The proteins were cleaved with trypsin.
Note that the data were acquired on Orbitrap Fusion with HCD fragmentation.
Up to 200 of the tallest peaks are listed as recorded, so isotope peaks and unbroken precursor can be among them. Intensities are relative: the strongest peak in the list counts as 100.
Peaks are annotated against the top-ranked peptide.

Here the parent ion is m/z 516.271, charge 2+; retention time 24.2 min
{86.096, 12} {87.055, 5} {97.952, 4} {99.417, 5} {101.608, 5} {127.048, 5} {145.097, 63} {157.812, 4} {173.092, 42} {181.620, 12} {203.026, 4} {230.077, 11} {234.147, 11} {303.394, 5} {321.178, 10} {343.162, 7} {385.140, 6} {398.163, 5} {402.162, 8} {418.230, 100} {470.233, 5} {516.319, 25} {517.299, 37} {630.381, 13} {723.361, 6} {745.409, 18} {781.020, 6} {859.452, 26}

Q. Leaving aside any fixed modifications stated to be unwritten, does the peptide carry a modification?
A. No modification to report.

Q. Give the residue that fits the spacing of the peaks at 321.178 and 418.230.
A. Peak-to-peak difference 97.052; matches proline (P), residue mass 97.053.

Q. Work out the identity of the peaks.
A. y2 +SK (234.147), y3 +S (321.178), y4 +P (418.230), y6 +IV (630.381), y7 +D (745.409), y8 +N (859.452), b2 +TA (173.092), b4 +ND (402.162), a2 (145.097), internal-ND (230.077), internal-NDI (343.162), immonium L/I (86.096), immonium N (87.055)

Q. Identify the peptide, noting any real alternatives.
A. TANDIVPSSK [confident, 99%]

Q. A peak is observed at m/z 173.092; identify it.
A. The ion b2 accounts for m/z 173.092: the first 2 residues (TA), charge 1+.